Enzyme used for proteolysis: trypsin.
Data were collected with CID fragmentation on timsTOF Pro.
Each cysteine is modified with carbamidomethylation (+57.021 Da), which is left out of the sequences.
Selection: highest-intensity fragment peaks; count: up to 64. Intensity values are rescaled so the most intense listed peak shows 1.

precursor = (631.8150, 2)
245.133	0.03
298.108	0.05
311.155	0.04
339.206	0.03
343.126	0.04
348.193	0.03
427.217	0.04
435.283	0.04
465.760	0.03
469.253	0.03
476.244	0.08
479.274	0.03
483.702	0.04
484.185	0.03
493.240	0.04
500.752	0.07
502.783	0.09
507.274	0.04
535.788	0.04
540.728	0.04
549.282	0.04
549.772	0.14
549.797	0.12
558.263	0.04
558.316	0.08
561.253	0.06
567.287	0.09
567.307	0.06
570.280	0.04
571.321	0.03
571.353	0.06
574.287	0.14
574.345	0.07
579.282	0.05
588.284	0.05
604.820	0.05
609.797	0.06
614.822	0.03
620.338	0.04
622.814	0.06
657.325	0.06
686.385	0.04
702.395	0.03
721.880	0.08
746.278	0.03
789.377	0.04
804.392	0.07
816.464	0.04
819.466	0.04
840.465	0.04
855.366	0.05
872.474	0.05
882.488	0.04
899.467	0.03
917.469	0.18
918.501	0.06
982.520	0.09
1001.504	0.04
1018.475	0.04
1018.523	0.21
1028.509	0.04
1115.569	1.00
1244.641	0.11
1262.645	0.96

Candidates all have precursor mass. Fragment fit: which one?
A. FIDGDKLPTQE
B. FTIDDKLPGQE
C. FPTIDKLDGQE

C fits best.

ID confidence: probable
Matched peaks: 245.133 b2; 465.760 b8 2+; 500.752 y9-H2O 2+; 549.282 b10-H2O 2+; 549.772 b10-NH3 2+; 561.253 y5; 574.287 b5; 622.814 parent-H2O 2+; 702.395 b6; 804.392 y7; 899.467 y8-H2O; 917.469 y8; 1001.504 y9-NH3; 1018.523 y9; 1115.569 b10; 1262.645 parent